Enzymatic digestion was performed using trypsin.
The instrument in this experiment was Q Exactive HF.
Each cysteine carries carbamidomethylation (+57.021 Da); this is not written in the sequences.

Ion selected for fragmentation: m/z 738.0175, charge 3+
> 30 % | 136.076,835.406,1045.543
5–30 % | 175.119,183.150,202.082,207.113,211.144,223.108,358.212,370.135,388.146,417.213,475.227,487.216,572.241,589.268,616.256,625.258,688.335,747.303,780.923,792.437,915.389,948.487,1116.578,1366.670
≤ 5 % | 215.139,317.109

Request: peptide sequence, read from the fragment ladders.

Charge 3+ and m/z 738.0175 put the neutral mass of the precursor at 2211.031 Da.

y series read C-terminus first; origin at water plus a proton (19.018):
y1 175.119: +156.101 = R
y? 475.227: +300.108 = maybe H + Y, or N + W; order not shown
y? 589.268: +114.041 = N
y? 688.335: +99.067 = V
y? 835.406: +147.071 = F
y? 948.487: +113.081 = L/I
y? 1045.543: +97.056 = P
y? 1116.578: +71.035 = A
y? 1366.670: +250.092 = maybe S + Y; order not shown
Last y ion to MH+: 845.37 = an open gap

b ions, from the N-terminus, starting at a proton (1.007):
b2 202.082: +201.075 = maybe N + S; order not shown
b3 317.109: +115.027 = D
b4 388.146: +71.037 = A
b5 487.216: +99.070 = V
b6 616.256: +129.040 = E
b7 747.303: +131.047 = M

Between the cleavages of b 747.303 and y 1366.670, by the precursor mass: 99.07 = V

That gives [201.075]DAVEMV[250.092]APLFVN[300.108]R; these steps do not settle the rest. Each L may be isoleucine.

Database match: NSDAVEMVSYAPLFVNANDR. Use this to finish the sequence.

- NS: calculated 201.075, observed 201.075
- SY: calculated 250.095, observed 250.092
- AND: calculated 300.107, observed 300.108
Total: 2211.027 Da calculated, 2211.031 Da from the precursor.

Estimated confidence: confident
Peaks accounted for:
1045.543: y9
136.076: immonium Y
835.406: y7
688.335: y6
175.119: y1
1116.578: y10
589.268: y5
183.150: internal-PL-CO
948.487: y8
1366.670: y12
388.146: b4
487.216: b5
202.082: b2
572.241: y5-NH3
211.144: internal-PL
475.227: y4
358.212: internal-PLF
915.389: b9-H2O
747.303: b7
616.256: b6
370.135: b4-H2O
317.109: b3